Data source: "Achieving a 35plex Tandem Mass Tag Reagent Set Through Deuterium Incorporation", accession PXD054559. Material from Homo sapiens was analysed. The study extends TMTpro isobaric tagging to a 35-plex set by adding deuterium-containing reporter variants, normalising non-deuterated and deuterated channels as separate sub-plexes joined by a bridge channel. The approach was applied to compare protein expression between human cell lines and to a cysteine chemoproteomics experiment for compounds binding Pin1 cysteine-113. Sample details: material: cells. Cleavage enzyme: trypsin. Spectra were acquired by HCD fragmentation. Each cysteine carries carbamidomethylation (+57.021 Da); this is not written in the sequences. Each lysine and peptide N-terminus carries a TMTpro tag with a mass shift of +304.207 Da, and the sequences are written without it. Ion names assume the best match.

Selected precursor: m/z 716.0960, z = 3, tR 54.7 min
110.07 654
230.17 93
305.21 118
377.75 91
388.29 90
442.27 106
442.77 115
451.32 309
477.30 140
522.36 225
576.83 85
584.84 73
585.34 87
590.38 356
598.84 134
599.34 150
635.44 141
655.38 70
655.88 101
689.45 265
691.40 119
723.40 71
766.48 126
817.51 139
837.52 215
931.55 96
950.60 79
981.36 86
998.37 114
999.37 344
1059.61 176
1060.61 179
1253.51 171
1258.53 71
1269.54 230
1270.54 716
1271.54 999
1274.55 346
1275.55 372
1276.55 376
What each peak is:
y1 +K	451.32
y2 +A	522.36
y3 +L	635.44
y4 +M	766.48
y5 +A	837.52
y6 +L	950.60
b2 +TA	477.30
b3 +I	590.38
b4 +V	689.45
b5 +Q	817.51
b6 +N	931.55
b7 +Q	1059.61
b8++ +H	598.84
b9++ +L	655.38
immonium H	110.07
cleaved tag	305.21
b8++ isotope	599.34
b9++ isotope	655.88
b7 isotope	1060.61
Candidate sequences:
- TAIVQNQHLAMLAK [0.99]
Modifications: only the fixed ones | Chemical formula: C83[13C]14H166N22[15N]4O25S | Calculated monoisotopic mass: 2145.2589 Da | Share of listed intensity explained: 44% | Bond coverage: 12 of 13 | Precursor neutral mass: 2145.266 Da